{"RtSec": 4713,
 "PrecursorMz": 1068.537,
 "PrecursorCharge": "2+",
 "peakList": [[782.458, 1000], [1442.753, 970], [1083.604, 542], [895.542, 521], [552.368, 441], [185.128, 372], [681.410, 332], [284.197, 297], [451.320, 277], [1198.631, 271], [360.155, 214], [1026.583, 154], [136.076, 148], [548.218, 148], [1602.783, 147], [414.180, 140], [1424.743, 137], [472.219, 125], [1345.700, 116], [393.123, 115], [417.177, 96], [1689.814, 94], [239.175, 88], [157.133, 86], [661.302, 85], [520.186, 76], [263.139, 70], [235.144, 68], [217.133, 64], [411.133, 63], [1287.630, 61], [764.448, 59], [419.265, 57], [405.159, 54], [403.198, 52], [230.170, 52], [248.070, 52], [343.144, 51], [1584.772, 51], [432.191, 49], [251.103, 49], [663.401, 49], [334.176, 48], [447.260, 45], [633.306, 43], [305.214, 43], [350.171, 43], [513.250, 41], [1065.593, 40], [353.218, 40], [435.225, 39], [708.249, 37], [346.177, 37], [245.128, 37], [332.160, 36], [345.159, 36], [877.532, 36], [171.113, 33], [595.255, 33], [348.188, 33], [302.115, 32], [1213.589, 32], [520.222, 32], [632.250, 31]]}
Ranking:
- IAVYSC[+57.0215]PFDGMITETK[+304.2071]	near certain, 99%
Molecular formula: C89[13C]7H151N19[15N]2O29S2
Species: Rattus norvegicus
Precursor neutral mass: 2135.059 Da
Stretches of unproven order: I1-A2
Fragment assignments: 451.320 (y1), 552.368 (y2), 681.410 (y3), 782.458 (y4), 895.542 (y5), 1026.583 (y6), 1083.604 (y7), 1198.631 (y8), 1345.700 (y9), 1442.753 (y10), 1602.783 (y11), 1689.814 (y12), 185.128 (b2), 284.197 (b3), 447.260 (b4), 663.401 (y3-18), 764.448 (y4-18), 877.532 (y5-18), 1065.593 (y7-18), 1424.743 (y10-18), 1584.772 (y11-18), 157.133 (a2), 419.265 (a4), 171.113 (int(AV)), 217.133 (int(PF-28)), 235.144 (int(VY-28)), 245.128 (int(PF)), 248.070 (int(SC[+57.0215])), 251.103 (int(YS)), 263.139 (int(VY)), 332.160 (int(VYS-18)), 334.176 (int(AVY)), 346.177 (int(MIT)), 350.171 (int(VYS)), 360.155 (int(PFD)), 393.123 (int(YSC[+57.0215]-18)), 403.198 (int(GMIT)), 405.159 (int(C[+57.0215]PF)), 411.133 (int(YSC[+57.0215])), 417.177 (int(PFDG)), 520.186 (int(C[+57.0215]PFD)), 548.218 (int(PFDGM)), 661.302 (int(PFDGMI)), 136.076 (immonium Y), 305.214 (whole tag)

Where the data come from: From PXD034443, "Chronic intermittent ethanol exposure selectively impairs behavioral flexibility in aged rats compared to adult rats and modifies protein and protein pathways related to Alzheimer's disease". Sample source (organism): Rattus norvegicus. Sample conditions: material: hippocampus; time: young adult (8 weeks old at start); tmt mix: ethanol gavage and water gavage rats; fraction: 23. The digest was prepared with trypsin. Note that the instrument was Q Exactive HF.